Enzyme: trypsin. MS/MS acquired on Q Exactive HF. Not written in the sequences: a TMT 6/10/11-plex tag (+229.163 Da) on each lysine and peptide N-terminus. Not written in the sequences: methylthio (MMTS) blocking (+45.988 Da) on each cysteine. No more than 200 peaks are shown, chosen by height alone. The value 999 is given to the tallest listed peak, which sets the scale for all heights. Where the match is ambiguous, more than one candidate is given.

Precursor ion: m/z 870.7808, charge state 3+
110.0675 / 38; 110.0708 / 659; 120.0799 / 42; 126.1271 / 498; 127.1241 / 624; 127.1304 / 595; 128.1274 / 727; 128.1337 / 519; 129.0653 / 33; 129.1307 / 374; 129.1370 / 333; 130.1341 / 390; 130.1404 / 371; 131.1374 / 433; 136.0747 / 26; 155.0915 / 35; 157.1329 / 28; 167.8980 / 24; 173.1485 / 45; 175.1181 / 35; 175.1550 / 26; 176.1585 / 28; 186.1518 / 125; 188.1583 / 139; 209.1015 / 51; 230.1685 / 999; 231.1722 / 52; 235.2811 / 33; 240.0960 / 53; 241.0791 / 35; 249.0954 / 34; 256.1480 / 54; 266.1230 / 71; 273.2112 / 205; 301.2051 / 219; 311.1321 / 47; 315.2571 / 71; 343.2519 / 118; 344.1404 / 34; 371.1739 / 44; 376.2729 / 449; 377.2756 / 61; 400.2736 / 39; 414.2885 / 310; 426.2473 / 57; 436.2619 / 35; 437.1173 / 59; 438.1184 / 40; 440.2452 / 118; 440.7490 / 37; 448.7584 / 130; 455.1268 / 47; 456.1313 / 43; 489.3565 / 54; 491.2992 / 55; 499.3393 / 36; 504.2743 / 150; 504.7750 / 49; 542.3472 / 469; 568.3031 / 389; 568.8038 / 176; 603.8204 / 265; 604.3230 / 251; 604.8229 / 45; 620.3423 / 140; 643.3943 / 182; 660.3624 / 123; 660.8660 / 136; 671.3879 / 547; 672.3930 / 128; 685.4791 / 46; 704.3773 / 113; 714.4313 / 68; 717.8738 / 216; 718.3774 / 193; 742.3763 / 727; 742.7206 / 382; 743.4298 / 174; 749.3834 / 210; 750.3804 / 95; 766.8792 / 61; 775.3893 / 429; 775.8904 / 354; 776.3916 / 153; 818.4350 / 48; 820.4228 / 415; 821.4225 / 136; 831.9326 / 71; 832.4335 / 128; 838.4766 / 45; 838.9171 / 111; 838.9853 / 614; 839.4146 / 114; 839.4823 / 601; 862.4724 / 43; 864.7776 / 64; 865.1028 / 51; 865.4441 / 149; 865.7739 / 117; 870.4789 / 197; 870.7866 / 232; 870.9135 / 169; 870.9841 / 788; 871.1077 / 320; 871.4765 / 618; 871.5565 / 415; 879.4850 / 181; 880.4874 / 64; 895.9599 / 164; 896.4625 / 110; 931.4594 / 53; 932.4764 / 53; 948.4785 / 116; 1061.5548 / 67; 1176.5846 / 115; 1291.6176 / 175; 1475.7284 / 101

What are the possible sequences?
ALQEAHQQALDDLQAEEDK [99%]

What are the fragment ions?
230.17 intact tag, 128.13 tag reporter, 110.07 imm. H, 127.12 tag reporter, 127.13 tag reporter, 671.39 b4, 128.13 tag reporter, 126.13 tag reporter, 542.35 b3, 376.27 y1, 131.14 tag reporter, 775.39 b12^2, 820.42 y5, 130.13 tag reporter, 568.30 b8^2, 129.13 tag reporter, 130.14 tag reporter, 775.89 b12^2 iso1, 129.14 tag reporter, 414.29 b2, 603.82 b9^2, 604.32 b9^2 iso1, 301.21 b1, 717.87 b11^2, 749.38 y4, 273.21 a1, 718.38 b11^2 iso1, 643.39 a4, 879.49 b6, 568.80 b8^2 iso1, 1291.62 y9, 895.96 b14^2, 776.39 b12^2 iso2, 504.27 b7^2, 620.34 y3, 660.87 b10^2 iso1, 821.42 y5 iso1, 672.39 b4 iso1, 832.43 b13^2 iso1, 660.36 b10^2, 440.25 b6^2, 948.48 y6, 1176.58 y8, 896.46 b14^2 iso1, 1475.73 y11, 750.38 y4 iso1, 266.12 HQ internal, 831.93 b13^2, 1061.55 y7, 880.49 b6 iso1, 864.78 parent-H2O^3, 377.28 y1 iso1, 766.88 b12-NH3^2, 491.30 y2, 931.46 y6-NH3, 231.17 intact tag iso1, 209.10 AH internal, 504.78 b7^2 iso1, 604.82 b9^2 iso2, 440.75 b6^2 iso1, 344.14 LDD internal

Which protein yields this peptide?
Myosin-6 (Myh6, Q02566, Mus musculus), residues 1000 to 1018; the same sequence is also encoded elsewhere (other genes: 5).

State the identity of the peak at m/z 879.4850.
The signal at m/z 879.4850 is annotated b6: the first 6 residues (ALQEAH), charge 1+.

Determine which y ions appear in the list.
y1, y2, y3, y4, y5, y6, y7, y8, y9 and y11.